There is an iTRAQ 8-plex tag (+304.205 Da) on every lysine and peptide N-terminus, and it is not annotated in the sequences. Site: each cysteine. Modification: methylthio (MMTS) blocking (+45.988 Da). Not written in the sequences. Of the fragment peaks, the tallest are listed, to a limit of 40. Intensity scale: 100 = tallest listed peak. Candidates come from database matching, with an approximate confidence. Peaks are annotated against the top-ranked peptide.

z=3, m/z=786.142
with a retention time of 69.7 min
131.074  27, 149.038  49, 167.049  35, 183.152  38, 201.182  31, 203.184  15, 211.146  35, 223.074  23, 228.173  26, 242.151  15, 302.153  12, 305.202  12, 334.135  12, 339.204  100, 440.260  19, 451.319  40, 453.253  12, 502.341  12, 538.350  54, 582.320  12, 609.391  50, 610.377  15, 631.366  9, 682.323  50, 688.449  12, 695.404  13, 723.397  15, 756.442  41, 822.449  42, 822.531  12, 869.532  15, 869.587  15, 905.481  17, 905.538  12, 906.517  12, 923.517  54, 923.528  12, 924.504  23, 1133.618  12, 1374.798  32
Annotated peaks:
451.319 y1+
538.350 y2+
609.391 y3+
305.202 y3++
756.442 y4+
869.532 y5+
723.397 b4+
923.517 b6+
1374.798 b10+
582.320 a3+
695.404 a4+
339.204 int PLQ
Ranking:
  GM[Oxidation]TLVTPLQLLLFASK 99%
Molecular formula: C95[13C]14H186N24[15N]2O28S
Monoisotopic mass: 2355.4061 Da
Explained intensity: 42%
Protein: ATP-dependent RNA helicase A (DHX9, Q08211)
Species: Homo sapiens
Measured neutral mass: 2355.404 Da
Residues whose order the peaks leave open: G1-L4, V5-T6, P7-L10

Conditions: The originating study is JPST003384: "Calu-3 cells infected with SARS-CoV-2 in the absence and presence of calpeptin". Sample origin: Homo sapiens. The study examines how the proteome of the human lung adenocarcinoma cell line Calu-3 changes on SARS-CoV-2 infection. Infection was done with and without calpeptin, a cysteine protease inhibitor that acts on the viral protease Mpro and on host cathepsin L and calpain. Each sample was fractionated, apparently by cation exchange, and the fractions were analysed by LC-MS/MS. Sample conditions: strain: Calu-3; material: cells. Proteins were cut into peptides with trypsin. Analysis was carried out on TripleTOF 5600.